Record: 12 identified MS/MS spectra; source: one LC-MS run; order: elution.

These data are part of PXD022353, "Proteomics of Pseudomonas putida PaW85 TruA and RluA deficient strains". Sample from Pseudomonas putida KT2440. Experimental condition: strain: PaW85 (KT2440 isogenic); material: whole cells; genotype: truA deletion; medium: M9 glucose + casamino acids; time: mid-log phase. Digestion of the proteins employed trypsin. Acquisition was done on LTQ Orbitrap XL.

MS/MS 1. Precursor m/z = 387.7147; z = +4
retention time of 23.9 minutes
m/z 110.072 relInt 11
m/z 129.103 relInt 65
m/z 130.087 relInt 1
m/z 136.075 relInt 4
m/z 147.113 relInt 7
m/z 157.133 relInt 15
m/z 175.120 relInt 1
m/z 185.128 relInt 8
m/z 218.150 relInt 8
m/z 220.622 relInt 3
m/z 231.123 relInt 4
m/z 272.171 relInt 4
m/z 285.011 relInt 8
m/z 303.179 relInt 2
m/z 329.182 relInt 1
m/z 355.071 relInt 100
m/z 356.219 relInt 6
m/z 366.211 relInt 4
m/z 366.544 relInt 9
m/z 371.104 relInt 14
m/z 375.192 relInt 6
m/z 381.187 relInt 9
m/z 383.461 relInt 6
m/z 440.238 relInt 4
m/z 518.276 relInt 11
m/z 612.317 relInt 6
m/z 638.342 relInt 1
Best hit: KALAEASKHTAHGAR
Confidence: probable, 90%
Other candidates: none close
Error: -2.0 ppm
Cleavages seen: 6 of 14
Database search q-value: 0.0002
From protein: Dual-action ribosomal maturation protein DarP (darP, Q88PA9)
Fragment annotation:
ion	m/z
y1	175.120
y3	303.179
y4	440.238
y4++	220.622
y6	612.317
y7++	375.192
y10++	518.276
p-NH3++++	383.461
immonium H	110.072

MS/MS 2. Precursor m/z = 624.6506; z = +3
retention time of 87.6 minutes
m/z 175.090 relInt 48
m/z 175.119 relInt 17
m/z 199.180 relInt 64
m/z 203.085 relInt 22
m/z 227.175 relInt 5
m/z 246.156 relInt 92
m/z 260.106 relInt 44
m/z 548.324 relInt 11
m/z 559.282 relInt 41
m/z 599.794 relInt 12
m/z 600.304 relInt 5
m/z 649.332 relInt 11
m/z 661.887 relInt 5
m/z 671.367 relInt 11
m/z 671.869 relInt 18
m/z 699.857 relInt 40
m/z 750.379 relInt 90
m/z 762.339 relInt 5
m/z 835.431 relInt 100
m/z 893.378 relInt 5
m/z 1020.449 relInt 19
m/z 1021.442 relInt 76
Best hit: AMGLTTVAVHSATDRDAR
Confidence: probable, 90%
Other candidates: none close
Error: -1.1 ppm
Cleavages seen: 8 of 17
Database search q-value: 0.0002
From protein: Biotin carboxylase (mccA, Q88FM2)
Fragment annotation:
ion	m/z
y1	175.119
y2	246.156
y11++	599.794
y12++	649.332
y13++	699.857
y14++	750.379
y16++	835.431
b2	203.085
b3	260.106
a2	175.090

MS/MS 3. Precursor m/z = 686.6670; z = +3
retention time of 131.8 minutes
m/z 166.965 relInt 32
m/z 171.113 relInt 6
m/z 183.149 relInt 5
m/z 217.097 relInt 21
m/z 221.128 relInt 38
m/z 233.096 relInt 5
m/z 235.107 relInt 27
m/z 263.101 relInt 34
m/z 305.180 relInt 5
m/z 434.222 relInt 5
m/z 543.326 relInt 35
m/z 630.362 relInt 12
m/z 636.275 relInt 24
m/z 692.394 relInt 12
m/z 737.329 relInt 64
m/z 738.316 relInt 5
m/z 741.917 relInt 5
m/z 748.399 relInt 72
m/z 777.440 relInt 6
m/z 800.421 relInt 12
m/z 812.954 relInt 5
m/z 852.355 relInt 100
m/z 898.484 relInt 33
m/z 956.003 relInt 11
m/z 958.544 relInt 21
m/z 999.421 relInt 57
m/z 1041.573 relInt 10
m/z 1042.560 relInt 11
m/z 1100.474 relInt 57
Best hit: ANGLKYTPITFDTSDESAK
Confidence: probable, 90%
Other candidates: none close
Error: -7.8 ppm
Cleavages seen: 8 of 18
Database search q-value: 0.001
From protein: Amino-acid ABC transporter-binding protein YhdW (yhdW, Q88NB5)
Fragment annotation:
ion	m/z
y3	305.180
y4	434.222
y6	636.275
y7	737.329
y8	852.355
y9	999.421
y10	1100.474
b7	748.399
b9	958.544
b10-H2O	1041.573
b10-NH3	1042.560
int. GL	171.113
int. FD-CO	235.107
int. FD	263.101

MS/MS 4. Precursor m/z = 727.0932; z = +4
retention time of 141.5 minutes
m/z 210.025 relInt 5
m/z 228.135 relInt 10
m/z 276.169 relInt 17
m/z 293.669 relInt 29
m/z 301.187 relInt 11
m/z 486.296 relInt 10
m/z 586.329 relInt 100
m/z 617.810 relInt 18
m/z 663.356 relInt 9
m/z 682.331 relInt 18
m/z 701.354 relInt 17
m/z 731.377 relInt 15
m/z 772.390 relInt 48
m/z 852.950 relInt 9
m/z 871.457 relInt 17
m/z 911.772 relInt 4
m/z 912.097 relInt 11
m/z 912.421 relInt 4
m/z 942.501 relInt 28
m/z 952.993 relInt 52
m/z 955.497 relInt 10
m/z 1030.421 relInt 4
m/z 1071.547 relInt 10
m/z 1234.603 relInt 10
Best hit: TALNNADHSYDLNIEYEAVADPKEGR
Confidence: probable, 90%
Other candidates: none close
Error: -3.1 ppm
Cleavages seen: 9 of 25
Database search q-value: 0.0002
From protein: DUF5064 domain-containing protein (PP_0998, Q88P55)
Fragment annotation:
ion	m/z
y5	586.329
y5++	293.669
y6	701.354
y7	772.390
y8	871.457
y9	942.501
y10	1071.547
y11	1234.603
y11++	617.810
y12++	682.331
y24+++	911.772
int. LN	228.135

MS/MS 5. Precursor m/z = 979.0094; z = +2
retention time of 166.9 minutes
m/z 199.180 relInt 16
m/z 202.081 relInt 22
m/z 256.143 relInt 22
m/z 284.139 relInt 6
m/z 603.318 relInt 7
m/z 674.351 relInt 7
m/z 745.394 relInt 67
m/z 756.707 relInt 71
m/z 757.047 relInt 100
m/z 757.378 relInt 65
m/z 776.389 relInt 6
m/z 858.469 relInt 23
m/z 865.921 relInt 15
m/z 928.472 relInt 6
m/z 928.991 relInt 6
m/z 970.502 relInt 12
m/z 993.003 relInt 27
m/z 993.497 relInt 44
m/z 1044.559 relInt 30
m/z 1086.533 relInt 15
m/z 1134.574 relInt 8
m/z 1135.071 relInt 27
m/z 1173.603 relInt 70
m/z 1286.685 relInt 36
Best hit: LIGSDNAIEWIAAGKENR
Confidence: probable, 90%
Other candidates: none close
Error: -1.1 ppm
Cleavages seen: 8 of 17
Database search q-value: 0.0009
From protein: Fatty acid oxidation complex subunit alpha (fadB, Q88L02)
Fragment annotation:
ion	m/z
y5	603.318
y6	674.351
y7	745.394
y8	858.469
y9	1044.559
y10	1173.603
y11	1286.685
y16++	865.921
a2	199.180
p-NH3++	970.502

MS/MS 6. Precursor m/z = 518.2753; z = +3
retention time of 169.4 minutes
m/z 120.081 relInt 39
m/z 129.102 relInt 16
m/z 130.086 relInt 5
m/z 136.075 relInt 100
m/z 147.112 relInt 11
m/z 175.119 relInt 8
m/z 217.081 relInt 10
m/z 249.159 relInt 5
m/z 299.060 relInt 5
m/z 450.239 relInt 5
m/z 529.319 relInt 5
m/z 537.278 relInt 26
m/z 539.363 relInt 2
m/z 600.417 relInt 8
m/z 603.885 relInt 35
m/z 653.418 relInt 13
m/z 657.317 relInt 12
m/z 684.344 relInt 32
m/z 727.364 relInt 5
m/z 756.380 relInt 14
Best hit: KLNADDVLFSFQR
Confidence: confident, 99%
Other candidates: none close
Error: -0.3 ppm
Cleavages seen: 6 of 12
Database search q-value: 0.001
From protein: Periplasmic dipeptide transport protein (dppA-IV, Q88C98)
Fragment annotation:
ion	m/z
y1	175.119
y3	450.239
y4	537.278
y5	684.344
b6	657.317
b7	756.380
immonium F	120.081

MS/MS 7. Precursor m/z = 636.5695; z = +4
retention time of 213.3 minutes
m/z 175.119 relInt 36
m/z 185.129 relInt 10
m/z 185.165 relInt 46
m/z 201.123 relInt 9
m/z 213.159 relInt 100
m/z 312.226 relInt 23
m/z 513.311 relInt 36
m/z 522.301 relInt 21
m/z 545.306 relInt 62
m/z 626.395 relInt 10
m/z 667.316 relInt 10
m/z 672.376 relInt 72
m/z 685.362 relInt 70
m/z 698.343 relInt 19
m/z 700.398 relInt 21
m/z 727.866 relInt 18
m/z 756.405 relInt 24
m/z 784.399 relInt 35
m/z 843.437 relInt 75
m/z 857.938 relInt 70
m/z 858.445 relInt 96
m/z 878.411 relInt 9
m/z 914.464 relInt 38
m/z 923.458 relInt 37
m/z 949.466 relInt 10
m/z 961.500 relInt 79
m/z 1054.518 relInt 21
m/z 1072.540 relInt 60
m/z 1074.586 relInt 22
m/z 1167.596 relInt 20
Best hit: AINDGQVMFIDQHLSETVEQLR
Confidence: probable, 90%
Other candidates: none close
Error: +0.1 ppm
Cleavages seen: 9 of 21
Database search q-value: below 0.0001
From protein: Propionyl-CoA:succinate CoA transferase (scpC, Q88RH5)
Fragment annotation:
ion	m/z
y1	175.119
y4	545.306
y8	961.500
y9	1074.586
y12++	727.866
y13++	784.399
y14++	857.938
y15++	923.458
b2	185.129
b7	698.343
y15-H2O++	914.464
y14++ M+1	858.445

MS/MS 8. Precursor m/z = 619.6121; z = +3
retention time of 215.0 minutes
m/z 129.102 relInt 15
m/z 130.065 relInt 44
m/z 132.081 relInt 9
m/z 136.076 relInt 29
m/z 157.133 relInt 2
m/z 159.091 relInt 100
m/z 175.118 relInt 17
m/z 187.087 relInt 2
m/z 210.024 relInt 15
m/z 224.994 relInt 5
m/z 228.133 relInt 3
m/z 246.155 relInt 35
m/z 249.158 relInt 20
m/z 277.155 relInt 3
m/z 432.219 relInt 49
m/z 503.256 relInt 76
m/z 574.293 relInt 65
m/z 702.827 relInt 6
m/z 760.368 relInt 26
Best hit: LYGFDWDAEWAAGEAR
Confidence: probable, 90%
Other candidates: none close
Error: -1.1 ppm
Cleavages seen: 7 of 15
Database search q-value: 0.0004
From protein: P-loop guanosine triphosphatase-dependent zinc chaperone (zinU, Q88E29)
Fragment annotation:
ion	m/z
y1	175.118
y2	246.155
y4	432.219
y5	503.256
y6	574.293
y7	760.368
b2	277.155
a2	249.158
immonium Y	136.076
immonium W	159.091

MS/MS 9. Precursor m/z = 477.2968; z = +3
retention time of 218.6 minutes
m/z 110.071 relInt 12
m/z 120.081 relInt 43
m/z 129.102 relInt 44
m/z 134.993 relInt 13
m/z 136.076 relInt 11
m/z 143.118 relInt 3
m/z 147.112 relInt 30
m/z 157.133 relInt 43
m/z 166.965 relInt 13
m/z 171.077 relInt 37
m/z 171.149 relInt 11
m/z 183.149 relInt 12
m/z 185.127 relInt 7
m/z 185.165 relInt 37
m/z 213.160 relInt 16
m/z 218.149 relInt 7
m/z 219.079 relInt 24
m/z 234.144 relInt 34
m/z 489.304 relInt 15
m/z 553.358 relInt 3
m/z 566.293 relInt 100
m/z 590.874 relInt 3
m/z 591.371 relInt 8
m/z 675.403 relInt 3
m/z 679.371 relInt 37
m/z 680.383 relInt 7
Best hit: LVVVGLGLIGGSFAK
Confidence: probable, 90%
Other candidates: none close
Error: -1.3 ppm
Cleavages seen: 5 of 14
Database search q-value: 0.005
From protein: 3-phosphoshikimate 1-carboxyvinyltransferase (aroA, Q88M05)
Fragment annotation:
ion	m/z
y1	147.112
y2	218.149
y6	566.293
y7	679.371
b2	213.160
y1-H2O	129.102
a2	185.165
immonium F	120.081

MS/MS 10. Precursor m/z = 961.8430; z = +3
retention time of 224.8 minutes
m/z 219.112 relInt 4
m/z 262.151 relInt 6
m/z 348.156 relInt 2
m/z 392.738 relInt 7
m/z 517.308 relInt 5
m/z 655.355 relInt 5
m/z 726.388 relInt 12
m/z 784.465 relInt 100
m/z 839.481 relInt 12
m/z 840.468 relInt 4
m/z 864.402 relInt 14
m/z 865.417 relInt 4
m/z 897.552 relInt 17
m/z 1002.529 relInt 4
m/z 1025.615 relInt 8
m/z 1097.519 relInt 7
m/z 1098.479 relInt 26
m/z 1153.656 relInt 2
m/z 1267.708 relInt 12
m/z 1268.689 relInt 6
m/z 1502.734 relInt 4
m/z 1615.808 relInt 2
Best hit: FHGSLLALYQDEQLNQQLPGLAALSR with an M+1 precursor
Confidence: probable, 90%
Other candidates: none close
Cleavages seen: 12 of 25
Fragment annotation:
ion	m/z
y2	262.151
y5	517.308
y8	784.465
y8++	392.738
y9	897.552
y10	1025.615
y11	1153.656
y12	1267.708
b6	655.355
b7	726.388
b8	839.481
b9	1002.529
b13	1502.734
b14	1615.808
b15++	865.417

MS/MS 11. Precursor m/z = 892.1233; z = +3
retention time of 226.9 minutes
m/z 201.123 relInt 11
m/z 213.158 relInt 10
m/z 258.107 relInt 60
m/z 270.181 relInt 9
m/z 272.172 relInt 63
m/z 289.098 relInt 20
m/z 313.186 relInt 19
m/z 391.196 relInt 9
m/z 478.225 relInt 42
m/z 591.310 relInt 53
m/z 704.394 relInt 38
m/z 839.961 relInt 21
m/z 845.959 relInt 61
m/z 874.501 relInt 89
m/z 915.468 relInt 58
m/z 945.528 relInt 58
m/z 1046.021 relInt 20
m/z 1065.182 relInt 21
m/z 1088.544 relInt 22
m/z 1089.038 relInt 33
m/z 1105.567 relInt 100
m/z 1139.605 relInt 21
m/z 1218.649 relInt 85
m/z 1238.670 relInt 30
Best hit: VLLAGTEGQAEC[Carbamidomethyl]QVLC[Carbamidomethyl]AGLLLSSER
Confidence: probable, 90%
Other candidates: none close
Error: +0.6 ppm
Cleavages seen: 9 of 24
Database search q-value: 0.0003
From protein: Transcriptional regulator, MerR family (PP_2740, Q88JA9)
Fragment annotation:
ion	m/z
y3	391.196
y4	478.225
y5	591.310
y6	704.394
y8	874.501
y9	945.528
y10	1105.567
y11	1218.649
b2	213.158
y10-NH3	1088.544
int. LS	201.123
int. C[Carbamidomethyl]Q	289.098

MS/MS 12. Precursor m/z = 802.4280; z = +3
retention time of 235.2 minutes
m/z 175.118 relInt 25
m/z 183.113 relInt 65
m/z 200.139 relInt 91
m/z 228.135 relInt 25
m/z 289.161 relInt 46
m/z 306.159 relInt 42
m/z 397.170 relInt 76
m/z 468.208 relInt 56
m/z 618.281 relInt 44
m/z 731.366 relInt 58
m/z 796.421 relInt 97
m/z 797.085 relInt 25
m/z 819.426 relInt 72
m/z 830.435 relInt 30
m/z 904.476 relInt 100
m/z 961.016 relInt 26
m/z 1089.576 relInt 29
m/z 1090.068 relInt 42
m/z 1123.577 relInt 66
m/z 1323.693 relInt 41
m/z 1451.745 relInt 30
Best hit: QVADALGISVQTVTNAYKELER
Confidence: probable, 90%
Other candidates: none close
Error: +1.0 ppm
Cleavages seen: 8 of 21
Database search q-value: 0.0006
From protein: Transcriptional regulator, GntR family (PP_4429, Q88EM5)
Fragment annotation:
ion	m/z
y1	175.118
y9	1123.577
y11	1323.693
y12	1451.745
y14++	819.426
y16++	904.476
y17++	961.016
y20++	1089.576
b2	228.135
b4-NH3	397.170
b5-NH3	468.208
a2	200.139
p-H2O+++	796.421
y20++ M+1	1090.068